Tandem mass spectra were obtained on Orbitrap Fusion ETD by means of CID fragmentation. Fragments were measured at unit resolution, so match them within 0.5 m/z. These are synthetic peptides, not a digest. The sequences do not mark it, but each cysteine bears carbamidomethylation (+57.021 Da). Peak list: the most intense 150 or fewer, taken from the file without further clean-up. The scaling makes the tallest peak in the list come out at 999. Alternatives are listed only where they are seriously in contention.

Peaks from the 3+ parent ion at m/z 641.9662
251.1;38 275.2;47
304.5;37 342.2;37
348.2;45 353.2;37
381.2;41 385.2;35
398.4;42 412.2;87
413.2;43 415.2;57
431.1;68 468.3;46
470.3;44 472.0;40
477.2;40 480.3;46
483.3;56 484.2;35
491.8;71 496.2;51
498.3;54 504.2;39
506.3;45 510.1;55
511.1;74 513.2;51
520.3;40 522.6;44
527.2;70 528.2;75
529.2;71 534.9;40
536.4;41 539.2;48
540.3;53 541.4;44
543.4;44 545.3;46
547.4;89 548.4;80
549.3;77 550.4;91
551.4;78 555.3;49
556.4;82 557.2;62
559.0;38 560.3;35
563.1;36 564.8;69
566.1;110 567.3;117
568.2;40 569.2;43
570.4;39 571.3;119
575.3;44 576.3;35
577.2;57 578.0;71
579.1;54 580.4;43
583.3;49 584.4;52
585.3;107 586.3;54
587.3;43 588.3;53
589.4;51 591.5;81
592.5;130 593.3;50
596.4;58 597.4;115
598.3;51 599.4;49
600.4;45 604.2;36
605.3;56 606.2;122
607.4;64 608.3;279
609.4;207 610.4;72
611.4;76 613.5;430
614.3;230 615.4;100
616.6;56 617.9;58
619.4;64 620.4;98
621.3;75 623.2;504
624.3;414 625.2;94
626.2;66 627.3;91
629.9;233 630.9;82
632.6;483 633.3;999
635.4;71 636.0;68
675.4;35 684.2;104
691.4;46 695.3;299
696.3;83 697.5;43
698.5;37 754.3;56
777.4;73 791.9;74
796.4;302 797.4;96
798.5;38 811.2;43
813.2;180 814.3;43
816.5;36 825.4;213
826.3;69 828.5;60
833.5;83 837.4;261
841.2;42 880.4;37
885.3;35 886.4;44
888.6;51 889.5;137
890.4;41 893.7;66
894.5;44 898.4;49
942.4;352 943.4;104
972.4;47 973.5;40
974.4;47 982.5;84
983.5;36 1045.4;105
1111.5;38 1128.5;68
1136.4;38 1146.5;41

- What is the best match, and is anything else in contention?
  HICCLEEWTSPVHQK (99%)

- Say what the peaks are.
  275.2 is y2 | 412.2 is y3 | 608.3 is y5 | 695.3 is y6 | 796.4 is y7 | 982.5 is y8 | 556.4 is y9++ | 837.4 is y13++ | 251.1 is b2 | 571.3 is b4 | 684.2 is b5 | 813.2 is b6 | 942.4 is b7 | 1128.5 is b8 | 825.4 is b13++ | 889.5 is b14++ | 547.4 is y9-H2O++ | 606.2 is b9-H2O++ | 696.3 is y6 M+1 | 797.4 is y7 M+1 | 814.3 is b6 M+1 | 943.4 is b7 M+1 | 983.5 is y8 M+1

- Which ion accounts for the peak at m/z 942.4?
  Ion: b7. m/z: 942.4. Corresponds to the first 7 residues (HICCLEE), charge 1+.

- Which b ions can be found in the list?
  b2, b4, b5, b6, b7, b8, b13 and b14.

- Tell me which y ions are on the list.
  y2, y3, y5, y6, y7, y8, y9 and y13.